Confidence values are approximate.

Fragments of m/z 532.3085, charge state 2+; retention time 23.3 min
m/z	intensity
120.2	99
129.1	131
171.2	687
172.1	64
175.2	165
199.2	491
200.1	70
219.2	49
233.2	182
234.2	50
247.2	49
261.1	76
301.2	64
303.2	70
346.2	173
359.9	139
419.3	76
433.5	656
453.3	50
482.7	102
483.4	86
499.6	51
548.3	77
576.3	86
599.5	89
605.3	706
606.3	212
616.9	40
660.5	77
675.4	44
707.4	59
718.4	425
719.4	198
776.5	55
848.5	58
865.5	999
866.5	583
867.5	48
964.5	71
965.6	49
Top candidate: VVFLGNMKR
Reliability: 0.99
Formula: C48H82N14O11S
Calculated monoisotopic mass: 1062.6008 Da
Explained intensity: 80%
Bond coverage: 7 of 8
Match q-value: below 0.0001
Taxon: Mus musculus
Precursor neutral mass: 1062.602 Da
Peaks accounted for:
120.2,imm. F
171.2,a2
175.2,y1
199.2,b2
303.2,y2
346.2,b3
359.9,y6++
433.5,y7++
482.7,y8++
548.3,y4
605.3,y5
606.3,y5 13C
718.4,y6
719.4,y6 13C
848.5,y7-NH3
865.5,y7
866.5,y7 13C
964.5,y8
965.6,y8 13C

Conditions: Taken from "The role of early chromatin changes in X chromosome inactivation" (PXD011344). The sample under study is from Mus musculus. Recorded for this sample: strain: TX1072 female embryonic stem cell line or derived clone; material: embryonic stem cell nuclear extract; extract: anti-FLAG immunoprecipitation, on-bead digest. The peptides result from digestion with trypsin. MS2 spectra: HCD, acquired on Orbitrap Fusion. The fragment scans are low resolution (about ±0.5 m/z).